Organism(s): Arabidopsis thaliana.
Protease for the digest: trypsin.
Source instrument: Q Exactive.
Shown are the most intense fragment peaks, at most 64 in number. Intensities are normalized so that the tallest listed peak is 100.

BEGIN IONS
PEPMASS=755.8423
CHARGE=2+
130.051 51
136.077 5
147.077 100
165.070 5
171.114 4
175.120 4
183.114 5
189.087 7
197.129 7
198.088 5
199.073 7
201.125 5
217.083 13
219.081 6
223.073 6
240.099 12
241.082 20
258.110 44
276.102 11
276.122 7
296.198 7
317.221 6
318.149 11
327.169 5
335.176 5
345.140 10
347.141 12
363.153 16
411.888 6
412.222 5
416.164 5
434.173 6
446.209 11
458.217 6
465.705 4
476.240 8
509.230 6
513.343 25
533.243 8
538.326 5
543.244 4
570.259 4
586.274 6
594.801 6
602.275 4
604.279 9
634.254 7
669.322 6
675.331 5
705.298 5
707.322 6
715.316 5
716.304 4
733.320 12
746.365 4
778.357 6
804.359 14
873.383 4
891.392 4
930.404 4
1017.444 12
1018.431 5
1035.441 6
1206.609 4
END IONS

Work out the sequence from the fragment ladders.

From precursor m/z 755.8423 and charge 2+, the neutral mass comes to 1509.670 Da.

y series, C-terminal residue first, counted from water plus a proton (19.018):
y1 147.077: +128.059 = Q
y2 276.122: +129.045 = E
y3 363.153: +87.031 = S
y4 476.240: +113.087 = L/I
y? 707.322: +231.082 = a mass that would fit A + C(+57.02)
y? 778.357: +71.035 = A
What is left from the last y ion to MH+: 732.32 = an unassigned stretch

b series, read from the N-terminus, starting from a proton (1.007):
b2 171.114: +170.107 = a mass that would fit A + V, or G + L/I
b3 318.149: +147.035 = M(+15.99)
b4 446.209: +128.060 = Q
b5 533.243: +87.034 = S
b6 604.279: +71.036 = A
b7 733.320: +129.041 = E
b8 804.359: +71.039 = A
b9 891.392: +87.033 = S
b11 1035.441: +144.049 = a mass that would fit G + S

What the steps support is <gap 170.107>M(+15.99)QSAEAS<gap 144.049>LSEQ; they leave the rest open. Mass does not tell L from I, so L stands for either.

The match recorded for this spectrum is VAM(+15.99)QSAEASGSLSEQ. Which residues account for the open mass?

170.107 = VA (calculated 170.106)
144.049 = GS (calculated 144.053)
The peptide's calculated mass is 1509.662 Da.

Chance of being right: 0.99
Peak annotations:
130.051	y1-NH3
147.077	y1
171.114	b2
183.114	internal SL-H2O
189.087	internal SE-CO
199.073	internal SE-H2O
201.125	internal SL
217.083	internal SE
219.081	internal AM(+15.99)
258.110	y2-H2O
276.102	internal M(+15.99)Q
276.122	y2
318.149	b3
345.140	y3-H2O
347.141	internal AM(+15.99)Q
363.153	y3
434.173	internal AM(+15.99)QS
446.209	b4
476.240	y4
533.243	b5
586.274	b6-H2O
602.275	y6-H2O
604.279	b6
669.322	b7-CH4SO
707.322	y7
715.316	b7-H2O
716.304	b7-NH3
733.320	b7
778.357	y8
804.359	b8
873.383	b9-H2O
891.392	b9
930.404	b10-H2O
1017.444	b11-H2O
1018.431	b11-NH3
1035.441	b11